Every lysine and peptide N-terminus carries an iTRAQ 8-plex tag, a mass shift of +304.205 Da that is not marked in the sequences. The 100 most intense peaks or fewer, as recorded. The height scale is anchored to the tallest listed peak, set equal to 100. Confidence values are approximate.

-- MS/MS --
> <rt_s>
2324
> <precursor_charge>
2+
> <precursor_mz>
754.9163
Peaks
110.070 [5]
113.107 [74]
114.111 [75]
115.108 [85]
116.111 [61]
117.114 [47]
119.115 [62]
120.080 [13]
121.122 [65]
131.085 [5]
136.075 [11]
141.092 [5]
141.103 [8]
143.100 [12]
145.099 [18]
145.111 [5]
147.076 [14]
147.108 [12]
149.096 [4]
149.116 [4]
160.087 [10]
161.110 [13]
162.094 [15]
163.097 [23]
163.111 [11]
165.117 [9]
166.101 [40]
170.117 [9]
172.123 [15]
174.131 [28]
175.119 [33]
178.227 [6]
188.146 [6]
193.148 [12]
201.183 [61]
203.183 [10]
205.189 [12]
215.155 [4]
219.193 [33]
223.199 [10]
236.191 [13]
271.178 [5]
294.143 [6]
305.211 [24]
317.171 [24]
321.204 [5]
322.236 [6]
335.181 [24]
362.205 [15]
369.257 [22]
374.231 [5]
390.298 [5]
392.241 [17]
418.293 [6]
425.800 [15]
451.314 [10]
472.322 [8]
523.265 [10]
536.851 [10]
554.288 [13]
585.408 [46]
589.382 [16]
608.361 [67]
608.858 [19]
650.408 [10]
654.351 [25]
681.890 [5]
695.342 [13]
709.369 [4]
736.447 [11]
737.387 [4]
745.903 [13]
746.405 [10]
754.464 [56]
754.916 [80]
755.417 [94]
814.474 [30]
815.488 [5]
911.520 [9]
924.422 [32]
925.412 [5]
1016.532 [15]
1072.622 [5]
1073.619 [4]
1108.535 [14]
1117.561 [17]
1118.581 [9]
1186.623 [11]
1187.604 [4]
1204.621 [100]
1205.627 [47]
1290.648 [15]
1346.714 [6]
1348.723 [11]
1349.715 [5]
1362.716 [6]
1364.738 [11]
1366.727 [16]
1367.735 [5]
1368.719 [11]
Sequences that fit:
#1 STSDNDIALLR [very strong]
Formula: C56[13C]7H109N18[15N]O23
Share of listed intensity explained: 52%
Backbone bonds with an ion: 7 of 10
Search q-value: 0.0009
Protein: Vitamin K-dependent protein C (PROC, P00745)
Residues: 293-303
What each peak is: reporter (113.107), reporter (114.111), reporter (115.108), reporter (116.111), reporter (117.114), reporter (119.115), reporter (121.122), y(1) (175.119), y(2)-NH3 (271.178), whole tag (305.211), b(1) (392.241), y(4) (472.322), y(5) (585.408), b(4) (695.342), precursor-H2O(2+) (745.903), precursor-H2O(2+) iso1 (746.405), precursor(2+) (754.916), precursor(2+) iso1 (755.417), y(7) (814.474), b(6) (924.422), y(9) (1016.532), b(8) (1108.535), y(10) (1117.561), b(9)-NH3 (1204.621), b(9)-NH3 iso1 (1205.627)

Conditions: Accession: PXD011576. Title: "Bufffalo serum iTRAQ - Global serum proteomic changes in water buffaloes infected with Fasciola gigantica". The biological source of the sample is Bos taurus. Sample details: material: serum; extract: abundant protein depletion (ProteoMiner), tryptic peptides. The peptides come from proteins digested with trypsin. Note that the data were acquired on LTQ Orbitrap with HCD fragmentation.